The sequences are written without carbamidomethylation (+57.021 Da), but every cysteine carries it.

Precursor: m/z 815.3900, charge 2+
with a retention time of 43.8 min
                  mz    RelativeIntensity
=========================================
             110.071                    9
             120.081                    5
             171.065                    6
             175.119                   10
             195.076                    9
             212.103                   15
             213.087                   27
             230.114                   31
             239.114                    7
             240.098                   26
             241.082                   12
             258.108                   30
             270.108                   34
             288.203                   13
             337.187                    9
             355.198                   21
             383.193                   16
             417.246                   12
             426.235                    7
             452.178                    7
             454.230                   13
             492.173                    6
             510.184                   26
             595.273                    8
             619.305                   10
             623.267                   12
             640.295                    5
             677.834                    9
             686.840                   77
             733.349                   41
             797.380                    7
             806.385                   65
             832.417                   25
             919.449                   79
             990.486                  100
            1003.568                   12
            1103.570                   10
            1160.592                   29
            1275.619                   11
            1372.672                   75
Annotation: 175.119 (y1) | 213.087 (int(PD)) | 230.114 (a2) | 240.098 (b2-H2O) | 241.082 (b2-NH3) | 258.108 (b2) | 270.108 (int(PDG)) | 288.203 (y2) | 383.193 (int(PDGL)) | 417.246 (y3) | 452.178 (b4-H2O) | 454.230 (int(PDGLA)) | 510.184 (b5-NH3) | 619.305 (y5) | 623.267 (b6-NH3) | 640.295 (b6) | 677.834 (y13-H2O(2+)) | 686.840 (y13(2+)) | 733.349 (y6) | 806.385 (precursor-H2O(2+)) | 832.417 (y7) | 919.449 (y8) | 990.486 (y9) | 1103.570 (y10) | 1160.592 (y11) | 1275.619 (y12) | 1372.672 (y13)
Possible peptides:
1. QEPDGLASVNSDELR (almost certain, 99%)
Modifications: none; Monoisotopic mass: 1628.7642 Da; Error: +0.8 ppm; Share of listed intensity explained: 87%; Protein match: Outer membrane porin (SMUL_0627, A0AA86ALN7); Position in protein: 421-435; Residues the ladder does not order: Q1-E2, S11-D12

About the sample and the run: Species listed for the study: Sulfurospirillum multivorans and Sulfurospirillum cavolei NBRC 109482. The sample: material: cells; extract: crude extract, short SDS gel cleanup. Proteins were cut into peptides with trypsin. MS instrument: Orbitrap Fusion | fragmentation: HCD.